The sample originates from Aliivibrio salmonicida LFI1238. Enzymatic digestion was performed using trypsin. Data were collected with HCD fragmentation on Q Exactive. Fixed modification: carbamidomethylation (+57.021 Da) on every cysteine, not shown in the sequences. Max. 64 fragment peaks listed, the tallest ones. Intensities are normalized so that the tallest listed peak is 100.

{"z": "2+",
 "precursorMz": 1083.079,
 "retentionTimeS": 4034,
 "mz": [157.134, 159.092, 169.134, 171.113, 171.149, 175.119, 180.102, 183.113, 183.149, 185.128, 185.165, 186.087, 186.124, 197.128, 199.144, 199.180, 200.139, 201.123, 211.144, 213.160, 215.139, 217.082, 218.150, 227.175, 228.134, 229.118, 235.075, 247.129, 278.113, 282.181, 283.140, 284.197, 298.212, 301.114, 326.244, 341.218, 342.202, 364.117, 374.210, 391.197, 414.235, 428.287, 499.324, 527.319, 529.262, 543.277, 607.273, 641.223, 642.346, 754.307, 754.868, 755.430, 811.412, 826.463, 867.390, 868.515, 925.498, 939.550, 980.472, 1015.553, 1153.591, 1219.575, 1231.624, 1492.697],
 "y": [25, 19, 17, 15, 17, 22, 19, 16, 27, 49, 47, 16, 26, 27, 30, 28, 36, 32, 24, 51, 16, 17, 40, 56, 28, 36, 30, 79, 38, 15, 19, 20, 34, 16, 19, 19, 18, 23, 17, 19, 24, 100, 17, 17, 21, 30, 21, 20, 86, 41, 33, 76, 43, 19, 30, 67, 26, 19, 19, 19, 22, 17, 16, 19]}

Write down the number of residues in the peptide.
The peptide has 19 residues.

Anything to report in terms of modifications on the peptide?
Yes; oxidation on M9.

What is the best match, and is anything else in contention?
IDGKEVLIM(ox)SEYNILAIVE
Certainty: 99%

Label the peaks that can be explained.
201.123 -> a2+; 229.118 -> b2+; 247.129 -> y2+; 284.197 -> int AIV; 298.212 -> int ILA; 326.244 -> int VLI; 341.218 -> int NIL; 342.202 -> y3-H2O+; 364.117 -> int M(ox)SE; 374.210 -> int LIM(ox); 391.197 -> int YNI; 414.235 -> b4+; 543.277 -> b5+; 642.346 -> b6+; 754.868 -> b13++; 755.430 -> b7+; 811.412 -> b14++; 868.515 -> b8+; 1015.553 -> b9+; 1231.624 -> b11+

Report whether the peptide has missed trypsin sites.
1, after K4.